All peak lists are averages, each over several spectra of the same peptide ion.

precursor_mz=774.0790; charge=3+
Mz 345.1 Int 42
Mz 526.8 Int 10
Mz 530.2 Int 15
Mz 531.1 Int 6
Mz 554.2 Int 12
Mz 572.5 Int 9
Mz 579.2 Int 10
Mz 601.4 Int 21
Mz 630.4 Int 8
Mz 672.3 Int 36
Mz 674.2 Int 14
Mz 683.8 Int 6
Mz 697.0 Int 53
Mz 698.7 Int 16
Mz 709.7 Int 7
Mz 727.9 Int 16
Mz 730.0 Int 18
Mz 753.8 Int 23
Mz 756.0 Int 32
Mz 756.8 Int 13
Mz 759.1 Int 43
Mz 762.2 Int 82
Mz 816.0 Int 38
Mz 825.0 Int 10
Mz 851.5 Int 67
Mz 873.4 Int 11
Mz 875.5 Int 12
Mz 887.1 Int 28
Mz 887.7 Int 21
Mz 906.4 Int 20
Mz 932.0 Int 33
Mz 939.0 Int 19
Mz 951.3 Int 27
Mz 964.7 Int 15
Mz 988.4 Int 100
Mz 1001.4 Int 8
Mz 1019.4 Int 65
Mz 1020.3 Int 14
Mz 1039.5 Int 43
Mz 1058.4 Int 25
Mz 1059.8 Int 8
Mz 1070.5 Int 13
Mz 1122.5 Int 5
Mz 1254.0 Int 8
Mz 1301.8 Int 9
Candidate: VDWEAASFIPVSYVLAGGLTPK (probable)
Calculated monoisotopic mass: 2319.2151 Da; Organism: Schizosaccharomyces pombe; Order not shown by the fragments: V1-E4, P10-A16, P21-K22
Assignments: 345.1 -> y3, 530.2 -> b4, 531.1 -> b4 M+1, 554.2 -> y6-H2O, 572.5 -> y6, 601.4 -> b5, 672.3 -> b6, 759.1 -> b7, 825.0 -> y16^2+, 887.1 -> y18-H2O^2+, 906.4 -> b8, 932.0 -> b18^2+, 988.4 -> b19^2+, 1019.4 -> b9, 1020.3 -> b9 M+1, 1039.5 -> b20^2+, 1301.8 -> y13

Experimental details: The biological material was derived from Schizosaccharomyces pombe. For these spectra the fragmentation method was CID. Low-resolution MS/MS; allow 0.5 m/z on fragment masses.